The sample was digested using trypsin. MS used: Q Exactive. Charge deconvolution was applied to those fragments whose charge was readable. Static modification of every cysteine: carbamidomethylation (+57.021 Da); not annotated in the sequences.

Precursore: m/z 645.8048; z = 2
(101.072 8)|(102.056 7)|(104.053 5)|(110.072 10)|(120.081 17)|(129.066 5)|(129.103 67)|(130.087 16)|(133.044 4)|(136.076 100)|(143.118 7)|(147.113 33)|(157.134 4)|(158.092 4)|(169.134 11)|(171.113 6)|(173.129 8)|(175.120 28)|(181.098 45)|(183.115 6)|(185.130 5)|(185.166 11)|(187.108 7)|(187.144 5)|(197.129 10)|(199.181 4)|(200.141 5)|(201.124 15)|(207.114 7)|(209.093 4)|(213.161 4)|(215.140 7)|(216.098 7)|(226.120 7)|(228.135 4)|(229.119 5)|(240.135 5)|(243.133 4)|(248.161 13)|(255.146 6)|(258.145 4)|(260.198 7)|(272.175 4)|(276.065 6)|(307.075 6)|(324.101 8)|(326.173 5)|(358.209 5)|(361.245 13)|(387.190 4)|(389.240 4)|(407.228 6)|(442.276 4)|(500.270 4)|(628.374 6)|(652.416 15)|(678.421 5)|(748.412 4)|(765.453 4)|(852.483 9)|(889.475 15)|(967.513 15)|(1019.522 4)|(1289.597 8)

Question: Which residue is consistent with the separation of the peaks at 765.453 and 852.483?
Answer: A residue mass of 87.032, that of serine (S), matches the observed gap of 87.030.

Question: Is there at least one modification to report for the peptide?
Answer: No modifications to list.

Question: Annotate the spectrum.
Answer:
| m/z | ion |
|---|---|
| 136.076 | Imm-Y |
| 129.103 | y1-H2O |
| 147.113 | y1 |
| 120.081 | Imm-F |
| 130.087 | y1-NH3 |
| 967.513 | y9 |
| 248.161 | y2 |
| 361.245 | y3 |
| 852.483 | y8 |
| 324.101 | b2 |
| 678.421 | y6 |
| 765.453 | y7 |
| 133.044 | Imm-C(cam) |

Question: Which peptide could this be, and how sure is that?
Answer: YCDSSGFILTK - 99%